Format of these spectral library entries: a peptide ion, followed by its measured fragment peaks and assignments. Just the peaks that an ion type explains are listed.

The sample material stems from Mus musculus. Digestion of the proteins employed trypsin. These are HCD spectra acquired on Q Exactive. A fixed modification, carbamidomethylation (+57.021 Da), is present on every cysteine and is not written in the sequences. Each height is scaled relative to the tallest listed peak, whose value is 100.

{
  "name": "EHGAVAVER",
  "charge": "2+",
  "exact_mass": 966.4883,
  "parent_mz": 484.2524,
  "Mz": [72.081, 84.044, 102.055, 110.071, 112.087, 175.119, 239.114, 249.098, 267.109, 304.162, 306.119, 324.130, 377.156, 403.230, 419.730, 474.270, 476.228, 573.336, 644.371, 701.395],
  "rel_int": [20, 14, 14, 78, 11, 52, 11, 72, 55, 6, 17, 8, 17, 6, 30, 25, 12, 21, 15, 100],
  "annotation": ["imm V", "imm E-H2O", "a1", "imm H", "imm R-NH3", "y1", "a2", "b2-H2O", "b2", "y2", "b3-H2O", "b3", "b4-H2O", "y3", "y8²⁺", "y4", "b5-H2O", "y5", "y6", "y7"]
}
Certainty: high

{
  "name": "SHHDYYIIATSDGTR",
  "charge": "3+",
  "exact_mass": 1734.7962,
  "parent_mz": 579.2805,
  "Mz": [136.076, 175.120, 276.167, 333.190, 515.246, 535.250, 636.301, 640.247, 689.320, 707.333, 803.302, 820.429, 868.403],
  "rel_int": [100, 20, 38, 28, 10, 14, 25, 15, 10, 41, 34, 33, 15],
  "annotation": ["imm Y", "y1", "y2", "y3", "b8²⁺", "y5", "y6", "b5", "y7-H2O", "y7", "b6", "y8", "precursor²⁺"]
}
Certainty: high